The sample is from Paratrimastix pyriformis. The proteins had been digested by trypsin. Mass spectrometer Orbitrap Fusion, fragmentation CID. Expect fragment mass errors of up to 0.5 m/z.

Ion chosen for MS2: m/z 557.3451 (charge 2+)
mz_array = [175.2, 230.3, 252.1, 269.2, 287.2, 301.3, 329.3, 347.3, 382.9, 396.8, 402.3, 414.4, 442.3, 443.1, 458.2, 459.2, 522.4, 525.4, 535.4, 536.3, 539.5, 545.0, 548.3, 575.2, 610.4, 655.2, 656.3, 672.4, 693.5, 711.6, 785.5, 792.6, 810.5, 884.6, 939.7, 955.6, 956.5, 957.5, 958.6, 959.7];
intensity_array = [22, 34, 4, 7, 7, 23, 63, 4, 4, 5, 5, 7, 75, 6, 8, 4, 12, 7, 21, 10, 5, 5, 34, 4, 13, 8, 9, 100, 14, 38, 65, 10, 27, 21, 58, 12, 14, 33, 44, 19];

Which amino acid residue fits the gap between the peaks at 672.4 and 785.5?
The interval measures 113.1 and matches leucine or isoleucine (L/I), residue mass 113.1.

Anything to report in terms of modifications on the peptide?
Yes. Modification entry: a TMT 6/10/11-plex tag on the N-terminus.

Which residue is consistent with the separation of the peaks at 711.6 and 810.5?
A gap of 98.9 fits valine (V), residue mass 99.1.

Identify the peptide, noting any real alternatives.
[TMT6plex]-VIPATVER
Match confidence: 99%

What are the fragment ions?
175.2 [y1], 287.2 [y2-NH3], 301.3 [a1], 329.3 [b1], 414.4 [a2], 442.3 [b2], 522.4 [b3-NH3], 539.5 [b3], 548.3 [precursor-H2O 2+], 575.2 [y5], 610.4 [b4], 672.4 [y6], 693.5 [b5-H2O], 711.6 [b5], 785.5 [y7], 792.6 [b6-H2O], 810.5 [b6], 939.7 [b7]

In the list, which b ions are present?
b1, b2, b3, b4, b5, b6 and b7.

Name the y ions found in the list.
y1, y5, y6 and y7.

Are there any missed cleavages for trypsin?
No, none.